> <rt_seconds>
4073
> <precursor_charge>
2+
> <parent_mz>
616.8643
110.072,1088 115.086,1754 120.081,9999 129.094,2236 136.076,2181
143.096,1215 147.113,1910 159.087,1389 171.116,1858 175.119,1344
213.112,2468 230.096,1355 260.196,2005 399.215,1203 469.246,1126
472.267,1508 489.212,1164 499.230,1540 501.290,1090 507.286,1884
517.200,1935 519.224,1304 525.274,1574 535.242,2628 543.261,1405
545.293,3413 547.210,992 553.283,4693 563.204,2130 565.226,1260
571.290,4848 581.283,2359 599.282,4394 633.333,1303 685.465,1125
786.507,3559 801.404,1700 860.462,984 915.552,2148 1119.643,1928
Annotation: y1 147.113, y2 260.196, y6 685.465, y7 786.507, y8 915.552, y10 1119.643, b2 171.116, b8 860.462, imm(F) 120.081
Peptide: LGFETALQLLK
Conf.: very strong
Modified residues: none
Molecular formula: C58H97N13O16
Monoisotopic mass: 1231.7176 Da
Precursor mass error: -2.9 ppm
Explained intensity: 30%
Bonds covered: 8 of 10
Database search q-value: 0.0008
Observed mass: 1231.714 Da
Order not shown by the fragments: A6-Q8

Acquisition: The digestion used trypsin.